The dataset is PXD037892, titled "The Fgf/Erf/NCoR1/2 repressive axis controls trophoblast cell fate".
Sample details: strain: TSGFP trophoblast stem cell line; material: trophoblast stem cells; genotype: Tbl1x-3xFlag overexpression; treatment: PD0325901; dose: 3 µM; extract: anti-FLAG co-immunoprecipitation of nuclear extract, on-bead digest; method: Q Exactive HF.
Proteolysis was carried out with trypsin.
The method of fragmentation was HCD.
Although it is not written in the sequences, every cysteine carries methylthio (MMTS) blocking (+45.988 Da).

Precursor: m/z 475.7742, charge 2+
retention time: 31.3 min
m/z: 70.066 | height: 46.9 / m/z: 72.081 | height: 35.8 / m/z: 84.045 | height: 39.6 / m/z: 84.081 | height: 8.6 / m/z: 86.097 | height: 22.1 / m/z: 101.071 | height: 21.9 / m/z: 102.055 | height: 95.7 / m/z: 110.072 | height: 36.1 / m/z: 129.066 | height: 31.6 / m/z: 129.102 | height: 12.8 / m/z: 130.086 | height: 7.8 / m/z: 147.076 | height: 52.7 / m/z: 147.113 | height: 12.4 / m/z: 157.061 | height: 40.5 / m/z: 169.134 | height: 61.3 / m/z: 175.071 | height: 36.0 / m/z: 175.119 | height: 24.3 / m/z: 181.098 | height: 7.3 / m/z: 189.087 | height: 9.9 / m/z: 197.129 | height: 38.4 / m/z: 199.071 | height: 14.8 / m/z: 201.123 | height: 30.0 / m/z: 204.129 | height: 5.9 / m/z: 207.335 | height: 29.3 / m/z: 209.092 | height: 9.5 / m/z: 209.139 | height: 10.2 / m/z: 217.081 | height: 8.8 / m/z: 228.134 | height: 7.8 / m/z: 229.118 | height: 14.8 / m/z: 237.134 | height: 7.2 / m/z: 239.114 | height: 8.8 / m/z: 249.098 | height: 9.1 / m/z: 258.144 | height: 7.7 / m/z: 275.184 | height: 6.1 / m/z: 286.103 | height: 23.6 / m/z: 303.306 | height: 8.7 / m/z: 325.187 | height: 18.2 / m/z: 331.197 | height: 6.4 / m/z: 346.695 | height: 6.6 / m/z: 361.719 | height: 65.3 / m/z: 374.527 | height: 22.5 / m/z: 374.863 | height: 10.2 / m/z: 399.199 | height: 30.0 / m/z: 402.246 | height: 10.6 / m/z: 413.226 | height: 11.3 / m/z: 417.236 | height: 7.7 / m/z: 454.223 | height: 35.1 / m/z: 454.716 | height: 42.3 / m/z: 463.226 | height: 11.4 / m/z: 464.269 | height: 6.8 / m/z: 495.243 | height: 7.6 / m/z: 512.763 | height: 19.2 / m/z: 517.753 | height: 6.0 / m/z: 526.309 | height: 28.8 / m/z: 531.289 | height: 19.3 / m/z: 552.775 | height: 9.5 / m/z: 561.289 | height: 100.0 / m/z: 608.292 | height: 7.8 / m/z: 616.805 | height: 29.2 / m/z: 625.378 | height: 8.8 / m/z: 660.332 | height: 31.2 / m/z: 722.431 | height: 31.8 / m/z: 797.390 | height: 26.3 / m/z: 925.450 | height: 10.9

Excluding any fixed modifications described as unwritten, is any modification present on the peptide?
No, none to report.

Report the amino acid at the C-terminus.
Arginine (R).

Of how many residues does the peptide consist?
The peptide is 8 residues long.

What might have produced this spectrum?
VEPVIHTR, probability 0.98

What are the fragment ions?
  70.066 imm P
  72.081 imm V
  84.045 imm E-H2O
  86.097 imm L/I
  102.055 imm E
  110.072 imm H
  175.119 y1
  201.123 a2
  229.118 b2
  361.719 y6^2+
  413.226 y3
  417.236 y7-H2O^2+
  526.309 y4
  625.378 y5
  722.431 y6
Further peaks fit a co-eluting peptide: SSEPVQHEENIR (3+, m/z 475.56): b2 175.071, y3 402.246, y4 531.289, y5 660.332, y6 797.390, y7 925.450